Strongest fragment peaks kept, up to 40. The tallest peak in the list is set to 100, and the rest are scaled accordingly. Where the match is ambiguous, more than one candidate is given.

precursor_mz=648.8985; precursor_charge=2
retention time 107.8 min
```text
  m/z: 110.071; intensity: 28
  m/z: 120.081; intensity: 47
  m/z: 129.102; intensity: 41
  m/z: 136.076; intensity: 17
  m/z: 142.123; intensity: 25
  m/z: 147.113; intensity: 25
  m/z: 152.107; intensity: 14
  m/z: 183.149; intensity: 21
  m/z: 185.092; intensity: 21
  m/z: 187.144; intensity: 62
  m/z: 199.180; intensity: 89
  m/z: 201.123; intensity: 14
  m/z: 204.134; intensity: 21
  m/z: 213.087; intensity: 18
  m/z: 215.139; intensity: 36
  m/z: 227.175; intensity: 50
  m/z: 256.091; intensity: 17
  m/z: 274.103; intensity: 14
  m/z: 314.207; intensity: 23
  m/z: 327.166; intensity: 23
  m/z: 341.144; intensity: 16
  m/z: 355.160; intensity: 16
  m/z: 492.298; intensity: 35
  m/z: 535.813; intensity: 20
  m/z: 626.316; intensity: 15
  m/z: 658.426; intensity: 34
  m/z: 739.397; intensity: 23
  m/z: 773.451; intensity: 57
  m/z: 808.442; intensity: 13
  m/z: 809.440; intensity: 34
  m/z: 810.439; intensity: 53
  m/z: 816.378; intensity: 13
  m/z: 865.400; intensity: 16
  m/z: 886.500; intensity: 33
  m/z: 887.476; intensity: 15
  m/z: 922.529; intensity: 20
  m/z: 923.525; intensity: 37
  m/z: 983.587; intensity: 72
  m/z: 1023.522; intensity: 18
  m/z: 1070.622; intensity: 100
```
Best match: IISPIDGVILTR (0.90)
Calculated monoisotopic mass: 1295.7813 Da
Matched intensity: 38%
Backbone bonds with an ion: 4 of 11
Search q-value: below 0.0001
Observed mass: 1295.782 Da
Residues whose order the peaks leave open: P4-I5, G7-R12
Peak annotations:
```text
  m/z: 110.071; intensity: 28; label: ?
  m/z: 120.081; intensity: 47; label: ?
  m/z: 129.102; intensity: 41; label: ?
  m/z: 136.076; intensity: 17; label: ?
  m/z: 142.123; intensity: 25; label: ?
  m/z: 147.113; intensity: 25; label: ?
  m/z: 152.107; intensity: 14; label: ?
  m/z: 183.149; intensity: 21; label: ?
  m/z: 185.092; intensity: 21; label: ?
  m/z: 187.144; intensity: 62; label: ?
  m/z: 199.180; intensity: 89; label: a2
  m/z: 201.123; intensity: 14; label: ?
  m/z: 204.134; intensity: 21; label: ?
  m/z: 213.087; intensity: 18; label: ?
  m/z: 215.139; intensity: 36; label: ?
  m/z: 227.175; intensity: 50; label: b2
  m/z: 256.091; intensity: 17; label: ?
  m/z: 274.103; intensity: 14; label: ?
  m/z: 314.207; intensity: 23; label: b3
  m/z: 327.166; intensity: 23; label: ?
  m/z: 341.144; intensity: 16; label: ?
  m/z: 355.160; intensity: 16; label: ?
  m/z: 492.298; intensity: 35; label: y9^2+
  m/z: 535.813; intensity: 20; label: y10^2+
  m/z: 626.316; intensity: 15; label: ?
  m/z: 658.426; intensity: 34; label: y6
  m/z: 739.397; intensity: 23; label: ?
  m/z: 773.451; intensity: 57; label: y7
  m/z: 808.442; intensity: 13; label: ?
  m/z: 809.440; intensity: 34; label: ?
  m/z: 810.439; intensity: 53; label: ?
  m/z: 816.378; intensity: 13; label: ?
  m/z: 865.400; intensity: 16; label: ?
  m/z: 886.500; intensity: 33; label: ?
  m/z: 887.476; intensity: 15; label: ?
  m/z: 922.529; intensity: 20; label: ?
  m/z: 923.525; intensity: 37; label: ?
  m/z: 983.587; intensity: 72; label: y9
  m/z: 1023.522; intensity: 18; label: ?
  m/z: 1070.622; intensity: 100; label: y10
```

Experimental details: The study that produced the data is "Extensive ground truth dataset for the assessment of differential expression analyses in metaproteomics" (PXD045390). Enzyme used for proteolysis: trypsin. Acquired on Orbitrap Exploris 480 with HCD.